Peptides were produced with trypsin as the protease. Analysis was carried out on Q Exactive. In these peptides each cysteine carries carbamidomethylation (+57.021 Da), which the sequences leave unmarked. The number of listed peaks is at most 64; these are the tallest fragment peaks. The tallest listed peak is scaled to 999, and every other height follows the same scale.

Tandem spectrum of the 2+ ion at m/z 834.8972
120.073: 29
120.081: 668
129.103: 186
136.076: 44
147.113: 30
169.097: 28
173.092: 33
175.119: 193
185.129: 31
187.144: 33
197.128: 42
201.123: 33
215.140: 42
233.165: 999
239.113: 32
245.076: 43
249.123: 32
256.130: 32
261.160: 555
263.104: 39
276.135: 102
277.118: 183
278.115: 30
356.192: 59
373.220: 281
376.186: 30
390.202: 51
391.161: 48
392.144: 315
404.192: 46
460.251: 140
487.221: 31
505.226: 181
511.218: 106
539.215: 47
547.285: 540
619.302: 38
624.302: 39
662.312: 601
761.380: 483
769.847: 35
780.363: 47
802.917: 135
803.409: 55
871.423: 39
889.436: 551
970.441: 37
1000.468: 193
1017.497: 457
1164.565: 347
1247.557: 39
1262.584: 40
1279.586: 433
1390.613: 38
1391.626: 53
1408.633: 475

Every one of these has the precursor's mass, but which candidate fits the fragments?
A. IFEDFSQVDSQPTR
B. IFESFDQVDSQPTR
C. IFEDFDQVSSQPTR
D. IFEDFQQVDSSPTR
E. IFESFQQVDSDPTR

Answer: D
Matched b and y ions per candidate: 9 for A, 7 for B, 9 for C, 15 for D and 7 for E.

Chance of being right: 99%
What each peak is: [(233.165, "a2"), (120.081, "immonium F"), (662.312, "y6"), (261.160, "b2"), (889.436, "y8"), (547.285, "y5"), (761.380, "y7"), (1408.633, "y12"), (1017.497, "y9"), (1279.586, "y11"), (1164.565, "y10"), (392.144, "int FED"), (373.220, "y3"), (1000.468, "y9-NH3"), (175.119, "y1"), (277.118, "int FE"), (505.226, "b4"), (460.251, "y4"), (276.135, "int FQ"), (356.192, "y3-NH3"), (1391.626, "y12-H2O isotope"), (390.202, "b3"), (391.161, "int DFQ"), (539.215, "int FEDF"), (780.363, "b6"), (404.192, "int FQQ"), (245.076, "int ED"), (871.423, "y8-H2O"), (263.104, "int DF"), (1390.613, "y12-H2O"), (769.847, "y13-NH3²⁺"), (249.123, "int FE-CO"), (487.221, "b4-H2O")]